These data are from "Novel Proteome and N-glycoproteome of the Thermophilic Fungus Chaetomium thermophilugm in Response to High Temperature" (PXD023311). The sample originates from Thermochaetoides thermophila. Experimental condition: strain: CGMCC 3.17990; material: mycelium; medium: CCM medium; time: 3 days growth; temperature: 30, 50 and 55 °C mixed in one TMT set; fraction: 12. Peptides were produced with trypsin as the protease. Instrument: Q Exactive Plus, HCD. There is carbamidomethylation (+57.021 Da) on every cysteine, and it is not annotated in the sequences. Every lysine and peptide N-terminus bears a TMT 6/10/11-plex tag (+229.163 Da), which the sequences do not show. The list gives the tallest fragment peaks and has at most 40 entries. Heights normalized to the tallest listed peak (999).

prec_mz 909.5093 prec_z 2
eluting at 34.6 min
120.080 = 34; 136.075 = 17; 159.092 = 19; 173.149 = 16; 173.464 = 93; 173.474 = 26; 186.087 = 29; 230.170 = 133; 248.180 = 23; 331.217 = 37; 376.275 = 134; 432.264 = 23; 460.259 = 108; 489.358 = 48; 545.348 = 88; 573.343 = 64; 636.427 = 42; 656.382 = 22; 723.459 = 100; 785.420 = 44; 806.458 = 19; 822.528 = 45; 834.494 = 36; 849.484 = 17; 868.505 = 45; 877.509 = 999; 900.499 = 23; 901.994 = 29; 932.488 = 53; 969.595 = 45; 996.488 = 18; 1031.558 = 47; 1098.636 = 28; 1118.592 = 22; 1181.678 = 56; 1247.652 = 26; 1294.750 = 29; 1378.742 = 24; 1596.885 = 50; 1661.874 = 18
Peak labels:
120.080  immonium F
230.170  tag ion
331.217  b1
376.275  y1
432.264  a2
460.259  b2
489.358  y2
545.348  a3
573.343  b3
636.427  y3
656.382  b4-CH4SO
723.459  y4
785.420  b5-CH4SO
822.528  y5
877.509  precursor-CH4SO^2
900.499  precursor-H2O^2
932.488  b6-CH4SO
969.595  y6
996.488  b6
1031.558  b7-CH4SO
1098.636  y7
1118.592  b8-CH4SO
1181.678  y8-CH4SO
1294.750  y9-CH4SO
1378.742  b10-CH4SO
Possible peptides:
1) TEIM(ox)EFVSFLK, probability 99%
Modified residues: oxidation on M4
Elemental formula: C79[13C]8H138N14[15N]2O23S
Calculated mass: 1817.0051 Da
Precursor error: -0.6 ppm
Explained intensity: 83%
Backbone bonds with an ion: 10 of 10
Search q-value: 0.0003
Protein's organism: Chaetomium thermophilum
Neutral mass: 1817.004 Da
Order not shown by the fragments: none